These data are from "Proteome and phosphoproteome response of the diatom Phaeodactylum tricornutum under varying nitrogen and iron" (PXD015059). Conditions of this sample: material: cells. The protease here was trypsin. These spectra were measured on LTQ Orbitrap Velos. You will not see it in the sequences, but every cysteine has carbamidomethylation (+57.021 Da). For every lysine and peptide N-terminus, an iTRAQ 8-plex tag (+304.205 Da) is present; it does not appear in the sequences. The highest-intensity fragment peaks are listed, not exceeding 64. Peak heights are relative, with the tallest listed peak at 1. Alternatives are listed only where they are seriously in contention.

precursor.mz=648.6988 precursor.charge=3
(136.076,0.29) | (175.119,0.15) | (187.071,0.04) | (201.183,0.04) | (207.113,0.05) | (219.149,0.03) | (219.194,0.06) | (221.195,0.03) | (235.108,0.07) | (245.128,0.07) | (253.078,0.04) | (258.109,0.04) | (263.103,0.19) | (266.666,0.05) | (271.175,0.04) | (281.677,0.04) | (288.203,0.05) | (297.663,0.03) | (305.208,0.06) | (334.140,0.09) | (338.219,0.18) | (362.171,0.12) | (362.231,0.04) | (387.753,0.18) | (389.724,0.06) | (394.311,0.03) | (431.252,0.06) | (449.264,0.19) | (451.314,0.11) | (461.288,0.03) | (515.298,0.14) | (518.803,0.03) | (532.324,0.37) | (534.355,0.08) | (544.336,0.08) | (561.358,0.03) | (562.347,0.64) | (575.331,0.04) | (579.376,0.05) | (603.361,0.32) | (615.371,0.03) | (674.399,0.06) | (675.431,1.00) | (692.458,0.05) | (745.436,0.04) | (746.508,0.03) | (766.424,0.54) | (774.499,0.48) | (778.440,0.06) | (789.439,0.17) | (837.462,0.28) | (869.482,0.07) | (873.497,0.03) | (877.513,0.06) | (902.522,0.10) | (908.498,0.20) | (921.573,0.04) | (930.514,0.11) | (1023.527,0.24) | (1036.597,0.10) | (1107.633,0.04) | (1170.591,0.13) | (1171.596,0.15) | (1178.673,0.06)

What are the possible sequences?
GSILVFDAAYAPFIR
ID confidence: 99%

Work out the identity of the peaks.
imm. Y at 136.076 | y1+ at 175.119 | internal-DA at 187.071 | internal-AY-CO at 207.113 | internal-AY at 235.108 | internal-PF at 245.128 | internal-DAA at 258.109 | internal-FD at 263.103 | y4++ at 266.666 | y2-NH3+ at 271.175 | y2+ at 288.203 | internal-FDA at 334.140 | internal-VFD at 362.171 | b1+ at 362.231 | b2-H2O+ at 431.252 | b2+ at 449.264 | y4-NH3+ at 515.298 | y4+ at 532.324 | a3+ at 534.355 | b3-H2O+ at 544.336 | b3+ at 562.347 | y5+ at 603.361 | b4+ at 675.431 | a5+ at 746.508 | y6+ at 766.424 | b5+ at 774.499 | y7+ at 837.462 | y8+ at 908.498 | b6+ at 921.573 | y9+ at 1023.527 | b7+ at 1036.597 | b8+ at 1107.633 | y10+ at 1170.591 | y10+ isotope at 1171.596 | b9+ at 1178.673

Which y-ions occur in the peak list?
y1, y2, y4, y5, y6, y7, y8, y9 and y10.